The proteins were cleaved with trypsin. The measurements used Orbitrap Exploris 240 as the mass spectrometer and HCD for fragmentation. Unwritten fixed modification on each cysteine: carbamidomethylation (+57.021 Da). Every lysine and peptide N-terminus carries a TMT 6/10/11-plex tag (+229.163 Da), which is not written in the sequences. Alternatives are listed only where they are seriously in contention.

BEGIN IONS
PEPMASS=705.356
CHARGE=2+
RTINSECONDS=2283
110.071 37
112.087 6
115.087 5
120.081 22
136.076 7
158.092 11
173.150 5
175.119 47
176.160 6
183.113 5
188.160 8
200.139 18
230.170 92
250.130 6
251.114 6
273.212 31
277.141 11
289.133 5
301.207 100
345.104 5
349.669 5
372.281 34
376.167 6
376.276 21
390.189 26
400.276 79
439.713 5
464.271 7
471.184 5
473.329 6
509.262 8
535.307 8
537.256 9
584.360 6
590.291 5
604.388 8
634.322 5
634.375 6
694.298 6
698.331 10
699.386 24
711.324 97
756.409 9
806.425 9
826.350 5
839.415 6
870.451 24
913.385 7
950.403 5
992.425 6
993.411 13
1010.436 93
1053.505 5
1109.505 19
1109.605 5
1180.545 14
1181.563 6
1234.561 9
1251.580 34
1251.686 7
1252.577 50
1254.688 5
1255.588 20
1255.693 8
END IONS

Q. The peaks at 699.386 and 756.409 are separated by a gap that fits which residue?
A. They sit 57.023 apart, and that matches glycine (G) (residue mass 57.021).

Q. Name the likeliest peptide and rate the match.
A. AVPSDGNFSMR
How sure: high, 99%

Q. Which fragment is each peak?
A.
175.119 y1
711.324 y6
826.350 y7
913.385 y8
1010.436 y9
1109.505 y10
301.207 b1
400.276 b2
584.360 b4
699.386 b5
756.409 b6
870.451 b7
158.092 y1-NH3
289.133 y2-NH3
376.167 y3-NH3
694.298 y6-NH3
992.425 y9-H2O
993.411 y9-NH3
273.212 a1
372.281 a2
471.184 internal-PSDGN
112.087 imm R-NH3
120.081 imm F
230.170 whole tag

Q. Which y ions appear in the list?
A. y1, y6, y7, y8, y9 and y10.

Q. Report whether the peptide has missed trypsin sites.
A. Count: 0.

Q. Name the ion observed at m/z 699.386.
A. Peak m/z 699.386 -> b5: the first 5 residues (AVPSD), charge 1+.

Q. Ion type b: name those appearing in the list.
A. b1, b2, b4, b5, b6 and b7.